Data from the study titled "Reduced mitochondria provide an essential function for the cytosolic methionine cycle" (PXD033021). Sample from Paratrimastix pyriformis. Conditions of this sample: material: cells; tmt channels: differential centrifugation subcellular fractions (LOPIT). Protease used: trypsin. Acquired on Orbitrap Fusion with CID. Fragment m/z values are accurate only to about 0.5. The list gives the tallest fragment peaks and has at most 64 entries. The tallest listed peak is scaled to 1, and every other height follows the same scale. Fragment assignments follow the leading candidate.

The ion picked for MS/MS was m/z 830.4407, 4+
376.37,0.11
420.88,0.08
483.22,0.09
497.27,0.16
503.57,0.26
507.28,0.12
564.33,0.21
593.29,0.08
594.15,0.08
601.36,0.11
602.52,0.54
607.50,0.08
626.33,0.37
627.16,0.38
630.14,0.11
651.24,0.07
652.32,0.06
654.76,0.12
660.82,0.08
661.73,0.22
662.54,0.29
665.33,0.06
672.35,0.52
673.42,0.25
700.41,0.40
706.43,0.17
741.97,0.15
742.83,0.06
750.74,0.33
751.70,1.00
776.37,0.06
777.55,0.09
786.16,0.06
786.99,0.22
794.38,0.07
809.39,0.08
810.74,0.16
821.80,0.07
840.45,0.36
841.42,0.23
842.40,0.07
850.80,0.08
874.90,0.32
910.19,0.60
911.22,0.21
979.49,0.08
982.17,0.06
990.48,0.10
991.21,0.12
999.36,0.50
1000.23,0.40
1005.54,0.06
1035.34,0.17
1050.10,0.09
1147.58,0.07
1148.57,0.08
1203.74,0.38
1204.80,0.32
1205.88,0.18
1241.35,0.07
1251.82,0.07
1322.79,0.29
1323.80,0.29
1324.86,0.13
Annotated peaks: {"y_1": 376.37, "b_8^2": 420.88, "y_8^2": 503.57, "y_2": 507.28, "y_3": 564.33, "b_5": 601.36, "y_10^2": 602.52, "b_12^2": 626.33, "y_4": 665.33, "b_6": 672.35, "b_6+i": 673.42, "y_6": 809.39, "b_16^2": 810.74, "b_8": 840.45, "b_8+i": 841.42, "b_18^2": 874.90, "b_19^2": 910.19, "y_19-17^2 or y_19-18^2": 990.48, "y_19^2": 999.36, "y_8": 1005.54, "b_24-18^2": 1148.57, "y_10": 1203.74, "y_10+i": 1204.80, "b_12": 1251.82, "b_13": 1322.79}
Ranking:
1. [TMT6plex]-ATGAAAPAPDQAAPAEGAAPSIPTPVGSTGMK[TMT6plex] (99%)
Formula: C138[13C]8H238N36[15N]2O47S; Matched intensity: 49%; Species: Paratrimastix pyriformis